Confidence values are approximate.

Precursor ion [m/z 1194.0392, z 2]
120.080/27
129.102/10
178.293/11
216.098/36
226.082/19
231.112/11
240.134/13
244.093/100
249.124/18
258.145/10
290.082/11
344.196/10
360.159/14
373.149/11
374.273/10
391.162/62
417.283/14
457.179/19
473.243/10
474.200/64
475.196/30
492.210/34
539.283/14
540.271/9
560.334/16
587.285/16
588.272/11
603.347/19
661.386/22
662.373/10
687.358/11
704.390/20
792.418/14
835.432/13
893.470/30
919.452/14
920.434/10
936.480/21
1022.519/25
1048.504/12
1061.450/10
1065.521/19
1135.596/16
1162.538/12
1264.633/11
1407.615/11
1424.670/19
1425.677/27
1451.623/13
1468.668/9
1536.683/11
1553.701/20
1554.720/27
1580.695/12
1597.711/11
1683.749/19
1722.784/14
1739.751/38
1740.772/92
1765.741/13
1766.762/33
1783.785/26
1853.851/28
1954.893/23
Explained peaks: -
Best candidate: unidentified
Measured neutral mass: 2386.064 Da

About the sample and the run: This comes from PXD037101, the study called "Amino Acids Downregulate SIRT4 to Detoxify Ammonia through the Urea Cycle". The sample under study is from Mus musculus. Sample details: material: liver; extract: carbamyl-lysine peptide immunoenrichment. Digestion: trypsin. Precursors were fragmented using HCD; instrument: Orbitrap Fusion Lumos.